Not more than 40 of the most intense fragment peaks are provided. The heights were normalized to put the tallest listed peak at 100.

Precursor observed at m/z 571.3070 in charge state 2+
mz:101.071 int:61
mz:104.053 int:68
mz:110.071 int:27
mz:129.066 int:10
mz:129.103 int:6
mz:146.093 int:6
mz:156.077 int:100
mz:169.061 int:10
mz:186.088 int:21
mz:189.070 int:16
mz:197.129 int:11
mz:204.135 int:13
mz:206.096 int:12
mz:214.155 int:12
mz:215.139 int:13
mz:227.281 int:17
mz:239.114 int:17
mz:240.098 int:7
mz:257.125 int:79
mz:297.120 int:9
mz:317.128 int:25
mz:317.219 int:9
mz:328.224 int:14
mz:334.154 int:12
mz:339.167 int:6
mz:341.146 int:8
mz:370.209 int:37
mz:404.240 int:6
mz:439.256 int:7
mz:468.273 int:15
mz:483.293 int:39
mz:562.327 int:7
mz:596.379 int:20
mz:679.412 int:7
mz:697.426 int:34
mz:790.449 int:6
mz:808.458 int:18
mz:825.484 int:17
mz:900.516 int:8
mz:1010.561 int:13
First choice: MGQQTLLLTH
Assignment confidence: very high
Formula: C49H84N14O15S
Precursor error: +2.9 ppm
Intensity explained: 80%
Bond coverage: 9 of 9
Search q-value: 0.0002
Termini: one end was not made by the enzyme
Order not shown by the fragments: none
Peaks accounted for:
ion	m/z
immonium Q	101.07
immonium M	104.05
immonium H	110.07
y1	156.08
internal GQ	186.09
b2	189.07
internal TL-H2O	197.13
internal TL	215.14
y2-H2O	239.11
y2	257.13
b3	317.13
internal TLL	328.22
y3	370.21
y7-H2O++	404.24
y8-H2O++	468.27
y4	483.29
y5	596.38
y6-H2O	679.41
y6	697.43
y7-NH3	808.46
y7	825.48
y9	1010.56

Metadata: Cleavage enzyme: trypsin. The method of fragmentation was HCD.